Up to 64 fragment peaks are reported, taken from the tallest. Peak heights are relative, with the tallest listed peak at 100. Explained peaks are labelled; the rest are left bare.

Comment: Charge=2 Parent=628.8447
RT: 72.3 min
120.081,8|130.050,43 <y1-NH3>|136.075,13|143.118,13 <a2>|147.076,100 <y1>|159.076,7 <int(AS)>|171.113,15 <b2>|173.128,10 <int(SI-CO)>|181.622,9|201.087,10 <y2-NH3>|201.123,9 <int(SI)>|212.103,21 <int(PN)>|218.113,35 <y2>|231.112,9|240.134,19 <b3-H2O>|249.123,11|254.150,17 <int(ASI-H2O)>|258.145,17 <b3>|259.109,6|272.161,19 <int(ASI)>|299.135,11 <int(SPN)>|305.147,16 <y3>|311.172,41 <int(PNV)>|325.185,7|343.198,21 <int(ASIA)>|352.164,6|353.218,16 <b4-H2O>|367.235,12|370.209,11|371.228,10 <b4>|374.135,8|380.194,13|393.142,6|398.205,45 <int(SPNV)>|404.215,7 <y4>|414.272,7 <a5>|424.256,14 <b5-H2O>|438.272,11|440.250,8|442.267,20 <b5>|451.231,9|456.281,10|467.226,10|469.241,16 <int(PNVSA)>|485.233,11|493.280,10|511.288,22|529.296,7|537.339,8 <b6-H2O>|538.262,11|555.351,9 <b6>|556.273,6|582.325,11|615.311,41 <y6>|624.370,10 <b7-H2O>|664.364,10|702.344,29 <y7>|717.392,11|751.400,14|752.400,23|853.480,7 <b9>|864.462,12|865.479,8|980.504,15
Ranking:
* VASIALSPNVSAQ [confident]
Chemical formula: C54H93N15O19
Calculated mass: 1255.6772 Da
Bonds covered: 10 of 12
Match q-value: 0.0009
Measured neutral mass: 1255.675 Da
Cleavage: one end was not made by the enzyme
Stretches of unproven order: V1-A2, P8-N9

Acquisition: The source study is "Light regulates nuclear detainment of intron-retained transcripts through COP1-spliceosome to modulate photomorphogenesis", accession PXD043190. The sample was sourced from Arabidopsis thaliana. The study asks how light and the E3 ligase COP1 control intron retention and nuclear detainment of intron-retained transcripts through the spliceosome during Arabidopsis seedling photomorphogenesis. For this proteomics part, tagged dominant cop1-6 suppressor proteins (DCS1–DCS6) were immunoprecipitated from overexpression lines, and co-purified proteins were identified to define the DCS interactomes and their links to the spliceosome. Recorded for this sample: genotype: DCS1 overexpression (YFP tag); treatment: immunoprecipitation bait DCS1 (YFP tag). Cleavage enzyme: trypsin. For these measurements the instrument was Orbitrap Fusion and fragmentation was done by HCD.